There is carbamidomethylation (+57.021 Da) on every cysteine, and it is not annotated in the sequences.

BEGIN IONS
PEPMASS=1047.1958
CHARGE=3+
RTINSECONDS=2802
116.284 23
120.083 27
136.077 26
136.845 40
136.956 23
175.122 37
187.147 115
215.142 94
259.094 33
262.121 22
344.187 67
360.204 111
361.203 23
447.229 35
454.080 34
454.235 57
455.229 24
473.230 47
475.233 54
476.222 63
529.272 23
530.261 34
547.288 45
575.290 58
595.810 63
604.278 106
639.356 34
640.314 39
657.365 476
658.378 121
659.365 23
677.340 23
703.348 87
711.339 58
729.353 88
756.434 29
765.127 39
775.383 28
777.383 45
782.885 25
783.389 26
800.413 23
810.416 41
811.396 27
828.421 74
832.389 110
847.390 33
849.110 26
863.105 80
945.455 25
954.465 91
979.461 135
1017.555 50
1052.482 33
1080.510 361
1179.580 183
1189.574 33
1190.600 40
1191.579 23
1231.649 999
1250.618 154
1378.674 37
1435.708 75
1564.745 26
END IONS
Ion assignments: 120.083 (Imm-F) | 175.122 (y(1)) | 344.187 (internal TLE) | 360.204 (y(3)) | 473.230 (internal TLEE) | 475.233 (y(4)) | 604.278 (y(5)) | 703.348 (y(6)) | 782.885 (y(14)++) | 783.389 (y(14)++ isotope) | 832.389 (y(7)) | 847.390 (y(15)++) | 954.465 (y(17)++) | 979.461 (y(8)) | 1080.510 (y(9)) | 1179.580 (y(10)) | 1250.618 (y(11)) | 1378.674 (y(12)) | 1435.708 (y(13)) | 1564.745 (y(14))
Likeliest peptide: HFSAIQSEGFKTLEEGQAVTFEVEDGQR (probable, 90%)
Mods: none
Formula: C137H207N37O48
Bonds covered: 15 of 27
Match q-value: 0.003
From protein: Cold-shock protein (cspC, A0A1D2L855)
Protein positions: 29-56
Taxon: Brochothrix thermosphacta

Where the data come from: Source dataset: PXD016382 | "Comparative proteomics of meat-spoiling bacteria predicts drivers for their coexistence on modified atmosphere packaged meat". Sample details: material: bacterial cells; medium: meat simulation medium; time: exponential growth phase. The protease here was trypsin. MS2 spectra: HCD, acquired on Q Exactive HF-X.